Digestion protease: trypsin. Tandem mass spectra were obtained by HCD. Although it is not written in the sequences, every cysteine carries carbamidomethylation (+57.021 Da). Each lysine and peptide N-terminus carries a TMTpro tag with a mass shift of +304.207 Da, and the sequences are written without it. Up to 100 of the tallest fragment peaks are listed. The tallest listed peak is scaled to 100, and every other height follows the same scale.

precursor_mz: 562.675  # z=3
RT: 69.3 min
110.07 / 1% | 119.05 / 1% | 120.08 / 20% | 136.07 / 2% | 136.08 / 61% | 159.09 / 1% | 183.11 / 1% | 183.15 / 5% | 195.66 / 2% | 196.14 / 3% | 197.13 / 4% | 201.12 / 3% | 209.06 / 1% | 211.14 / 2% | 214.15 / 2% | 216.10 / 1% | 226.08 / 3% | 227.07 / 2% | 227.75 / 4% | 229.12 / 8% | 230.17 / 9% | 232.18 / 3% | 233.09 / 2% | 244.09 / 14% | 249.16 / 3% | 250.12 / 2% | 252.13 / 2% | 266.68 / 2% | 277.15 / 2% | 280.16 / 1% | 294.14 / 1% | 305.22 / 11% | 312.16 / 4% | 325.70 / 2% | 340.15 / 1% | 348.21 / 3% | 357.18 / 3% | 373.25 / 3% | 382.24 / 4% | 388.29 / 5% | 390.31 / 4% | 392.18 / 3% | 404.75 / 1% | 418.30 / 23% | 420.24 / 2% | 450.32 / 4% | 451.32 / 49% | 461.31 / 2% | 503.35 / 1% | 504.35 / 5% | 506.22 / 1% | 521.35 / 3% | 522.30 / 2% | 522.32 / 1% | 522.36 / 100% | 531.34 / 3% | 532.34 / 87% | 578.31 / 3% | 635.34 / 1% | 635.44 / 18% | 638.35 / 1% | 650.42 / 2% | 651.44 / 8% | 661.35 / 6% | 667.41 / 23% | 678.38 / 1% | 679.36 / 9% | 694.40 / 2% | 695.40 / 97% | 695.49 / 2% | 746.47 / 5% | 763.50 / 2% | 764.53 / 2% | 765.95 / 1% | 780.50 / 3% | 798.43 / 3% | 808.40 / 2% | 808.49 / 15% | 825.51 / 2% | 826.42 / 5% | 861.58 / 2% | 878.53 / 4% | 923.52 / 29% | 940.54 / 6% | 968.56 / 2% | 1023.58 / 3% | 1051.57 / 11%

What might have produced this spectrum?
LNYLDQIAK
P(correct): 0.99
Other candidates: none in contention

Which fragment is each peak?
136.08: imm(Y), 201.12: int. LD-CO, 216.10: int. DQ-CO, 229.12: int. LD, 244.09: int. DQ, 249.16: int. YL-CO, 277.15: int. YL, 305.22: intact tag, 357.18: int. LDQ, 390.31: a1, 392.18: int. YLD, 418.30: b1, 451.32: y1, 504.35: a2, 506.22: int. NYLD, 522.36: y2, 532.34: b2, 635.44: y3, 667.41: a3, 678.38: b3-NH3, 695.40: b3, 746.47: y4-NH3, 763.50: y4, 780.50: a4, 808.49: b4, 878.53: y5, 923.52: b5, 1023.58: a6, 1051.57: b6